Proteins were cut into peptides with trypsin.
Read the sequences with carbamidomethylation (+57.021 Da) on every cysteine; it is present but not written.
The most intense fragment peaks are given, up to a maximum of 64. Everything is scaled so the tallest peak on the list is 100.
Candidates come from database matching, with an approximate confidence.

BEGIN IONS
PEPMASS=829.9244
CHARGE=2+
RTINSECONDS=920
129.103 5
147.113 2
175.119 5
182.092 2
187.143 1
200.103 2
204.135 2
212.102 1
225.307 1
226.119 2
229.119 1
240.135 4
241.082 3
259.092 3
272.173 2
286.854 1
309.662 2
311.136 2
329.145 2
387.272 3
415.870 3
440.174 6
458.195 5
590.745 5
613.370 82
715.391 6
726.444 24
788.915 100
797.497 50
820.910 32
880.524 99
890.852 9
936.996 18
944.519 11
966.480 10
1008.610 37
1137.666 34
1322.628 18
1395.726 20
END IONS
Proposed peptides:
* QAEEEKM[+15.9949]ALPELVR [99%]
Calculated mass: 1657.8345 Da; Intensity explained: 59%; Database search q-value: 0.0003
Fragment annotation:
y8-CH4SO	880.524
y5	613.370
y7	797.497
y10-CH4SO	1137.666
p-H2O 2+	820.910
y6	726.444
y8	944.519
b4-H2O	440.174
b4	458.195
y1	175.119
y3	387.272
b3	329.145
b2	200.103
b3-H2O	311.136
b2-H2O	182.092